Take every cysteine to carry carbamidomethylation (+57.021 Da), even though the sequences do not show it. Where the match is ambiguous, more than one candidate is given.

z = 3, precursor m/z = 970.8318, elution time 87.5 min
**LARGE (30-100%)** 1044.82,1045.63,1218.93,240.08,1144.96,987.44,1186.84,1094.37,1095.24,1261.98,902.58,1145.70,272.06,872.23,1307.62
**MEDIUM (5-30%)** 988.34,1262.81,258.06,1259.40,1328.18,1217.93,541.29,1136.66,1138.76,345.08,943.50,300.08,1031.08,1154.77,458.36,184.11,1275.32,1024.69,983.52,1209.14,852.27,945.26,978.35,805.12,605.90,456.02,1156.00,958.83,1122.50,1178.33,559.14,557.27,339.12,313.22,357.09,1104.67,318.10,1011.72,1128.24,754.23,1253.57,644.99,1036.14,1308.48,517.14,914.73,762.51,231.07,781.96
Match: ASVMSFTVDGLTNEAVAHHLDSLGIAVR - 99%
PTMs: none; Elemental formula: C126H204N36O41S; Bonds covered: 12 of 27; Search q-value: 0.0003
Fragment ions: 240.08 is b3-H2O+, 258.06 is b3+, 345.08 is y3+, 458.36 is y4+, 644.99 is y12++, 762.51 is b15++, 943.50 is y9+, 958.83 is y18++, 987.44 is y19++, 1044.82 is y20++, 1094.37 is y21++, 1144.96 is y22++, 1261.98 is y24++

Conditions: Species sampled: Methylorubrum extorquens PA1. Sample details: strain: PA1; material: bacterial cells. Protease used: trypsin. Instrument = Orbitrap Fusion; fragmentation = HCD. Fragment masses are of low resolution, good to about 0.5 m/z.